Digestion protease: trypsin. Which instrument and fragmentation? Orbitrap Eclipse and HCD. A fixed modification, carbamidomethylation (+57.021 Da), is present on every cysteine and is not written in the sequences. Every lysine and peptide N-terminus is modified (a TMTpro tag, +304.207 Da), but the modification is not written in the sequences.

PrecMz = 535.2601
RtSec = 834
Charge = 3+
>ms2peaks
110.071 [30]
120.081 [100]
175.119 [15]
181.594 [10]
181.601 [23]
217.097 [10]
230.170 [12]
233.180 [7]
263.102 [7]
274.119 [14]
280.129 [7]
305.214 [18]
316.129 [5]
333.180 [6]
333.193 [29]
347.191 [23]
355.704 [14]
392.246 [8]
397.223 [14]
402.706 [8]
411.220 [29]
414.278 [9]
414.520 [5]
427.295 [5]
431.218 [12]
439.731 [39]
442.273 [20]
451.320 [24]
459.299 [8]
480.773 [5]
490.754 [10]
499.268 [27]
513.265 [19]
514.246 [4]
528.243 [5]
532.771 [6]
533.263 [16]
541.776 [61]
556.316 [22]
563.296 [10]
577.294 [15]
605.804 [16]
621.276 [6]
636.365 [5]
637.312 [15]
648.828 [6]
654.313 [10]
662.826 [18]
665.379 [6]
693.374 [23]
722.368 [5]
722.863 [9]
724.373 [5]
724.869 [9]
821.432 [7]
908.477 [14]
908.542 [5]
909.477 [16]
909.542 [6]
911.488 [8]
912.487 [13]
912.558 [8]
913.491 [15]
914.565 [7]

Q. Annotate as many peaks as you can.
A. 280.129 y2 +FN, 442.273 b1 +H, 556.316 b2 +N, 693.374 b3 +H, 347.191 b3^2+, 821.432 b4 +Q, 411.220 b4^2+, 439.731 b5^2+ +G, 513.265 b6^2+ +F, 541.776 b7^2+ +G, 577.294 b8^2+ +A, 605.804 b9^2+ +G, 662.826 b10^2+ +N, 263.102 y2-NH3, 402.706 b4-NH3^2+, 431.218 b5-NH3^2+, 532.771 b7-H2O^2+, 533.263 b7-NH3^2+, 654.313 b10-NH3^2+, 414.278 a1, 665.379 a3, 110.071 immonium H, 120.081 immonium F, 305.214 intact tag

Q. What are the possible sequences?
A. HNHQGFGAGNFN
Match confidence: 0.99